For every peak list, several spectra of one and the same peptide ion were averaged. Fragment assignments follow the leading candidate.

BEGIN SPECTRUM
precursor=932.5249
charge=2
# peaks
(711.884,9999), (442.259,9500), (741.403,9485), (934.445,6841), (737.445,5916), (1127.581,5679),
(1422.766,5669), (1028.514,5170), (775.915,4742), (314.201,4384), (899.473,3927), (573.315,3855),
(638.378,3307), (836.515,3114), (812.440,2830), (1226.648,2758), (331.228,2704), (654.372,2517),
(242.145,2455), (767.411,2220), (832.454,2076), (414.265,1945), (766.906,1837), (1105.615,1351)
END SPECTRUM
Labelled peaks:
573.315	y(5)+
741.403	y(7)+ +PA
812.440	y(8)+ +A
899.473	y(9)+ +S
1028.514	y(10)+ +E
1127.581	y(11)+ +V
1226.648	y(12)+ +V
1422.766	y(14)+ +PV
711.884	y(14)++
775.915	y(15)++ +Q
832.454	y(16)++ +L
314.201	b(3)+ +SLL
442.259	b(4)+ +Q
638.378	b(6)+ +PV
737.445	b(7)+ +V
836.515	b(8)+ +V
766.906	y(15)-H2O++
1105.615	b(11)-H2O+
414.265	a(4)+
242.145	int. LQ
767.411	y(15)-H2O++ isotope
Call: SLLQPVVVESAPAPEVTK
Confidence: firm
Other contenders: none close
Theoretical neutral mass: 1863.0353 Da; Order not fixed by the main ion series: S1-L2, P5-V6, P12-A13, P14-K18

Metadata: The sample comes from Zea mays. Ion dissociation was performed by CID.